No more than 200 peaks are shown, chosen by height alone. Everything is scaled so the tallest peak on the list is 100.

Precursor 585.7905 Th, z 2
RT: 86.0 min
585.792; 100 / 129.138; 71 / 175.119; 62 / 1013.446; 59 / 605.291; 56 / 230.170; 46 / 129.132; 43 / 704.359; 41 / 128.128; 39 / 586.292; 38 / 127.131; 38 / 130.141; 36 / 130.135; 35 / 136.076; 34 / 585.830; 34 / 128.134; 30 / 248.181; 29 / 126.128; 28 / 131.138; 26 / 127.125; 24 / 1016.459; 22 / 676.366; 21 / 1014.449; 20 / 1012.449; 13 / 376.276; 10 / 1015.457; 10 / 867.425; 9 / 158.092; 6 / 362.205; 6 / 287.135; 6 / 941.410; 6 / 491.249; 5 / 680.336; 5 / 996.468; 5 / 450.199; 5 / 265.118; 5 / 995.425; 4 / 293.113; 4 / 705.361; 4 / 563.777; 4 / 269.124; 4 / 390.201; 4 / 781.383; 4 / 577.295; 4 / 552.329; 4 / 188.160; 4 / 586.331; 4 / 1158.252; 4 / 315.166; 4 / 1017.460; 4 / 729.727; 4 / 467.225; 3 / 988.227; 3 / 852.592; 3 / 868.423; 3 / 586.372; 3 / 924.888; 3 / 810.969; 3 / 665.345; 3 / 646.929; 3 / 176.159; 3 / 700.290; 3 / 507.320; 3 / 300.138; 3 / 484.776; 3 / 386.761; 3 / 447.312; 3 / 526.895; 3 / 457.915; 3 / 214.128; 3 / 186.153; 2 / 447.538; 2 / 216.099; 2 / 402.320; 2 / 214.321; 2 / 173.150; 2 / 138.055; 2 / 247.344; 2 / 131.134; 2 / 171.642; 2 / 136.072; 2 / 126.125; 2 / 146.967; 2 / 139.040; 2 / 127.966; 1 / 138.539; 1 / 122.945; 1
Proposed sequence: [+229.1629]-C[+57.0215]TNVYER (99%)
PTMs: a TMT 6/10/11-plex tag on the N-terminus and carbamidomethylation on C1
Calculated mass: 1169.5702 Da
Precursor error: -3.2 ppm
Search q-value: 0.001
From protein: Neurobeachin-like protein 1 (NBEAL1, Q6ZS30)
Position in protein: 1167-1173
Protein's organism: Homo sapiens
Measured neutral mass: 1169.566 Da
Order not fixed by the main ion series: none
Fragment matches: 585.792 -> precursor^2; 129.138 -> reporter; 175.119 -> y_1; 605.291 -> b_3; 230.170 -> whole tag; 129.132 -> reporter; 704.359 -> b_4; 128.128 -> reporter; 586.292 -> precursor^2+i; 127.131 -> reporter; 130.141 -> reporter; 130.135 -> reporter; 136.076 -> immonium Y; 128.134 -> reporter; 126.128 -> reporter; 131.138 -> reporter; 127.125 -> reporter; 676.366 -> a_4; 867.425 -> b_5; 158.092 -> y_1-NH3; 362.205 -> a_1; 287.135 -> y_2-NH3; 491.249 -> b_2; 680.336 -> y_5; 996.468 -> b_6; 450.199 -> y_3-NH3; 265.118 -> YE-CO internal; 293.113 -> YE internal; 705.361 -> b_4+i; 390.201 -> b_1; 781.383 -> y_6; 577.295 -> a_3; 315.166 -> TNV internal; 467.225 -> y_3; 868.423 -> b_5+i; 216.099 -> TN internal; 131.134 -> reporter; 126.125 -> reporter

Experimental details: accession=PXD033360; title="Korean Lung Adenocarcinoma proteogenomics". The sample was prepared from Homo sapiens. Sample details: material: lung tissue; clinical group: never-smoker lung adenocarcinoma without EGFR or ALK alteration; extract: tryptic peptides, high-pH reversed-phase fraction, global proteome; fraction: 23. Cleavage enzyme: trypsin. Acquisition details: instrument Q Exactive, fragmentation HCD.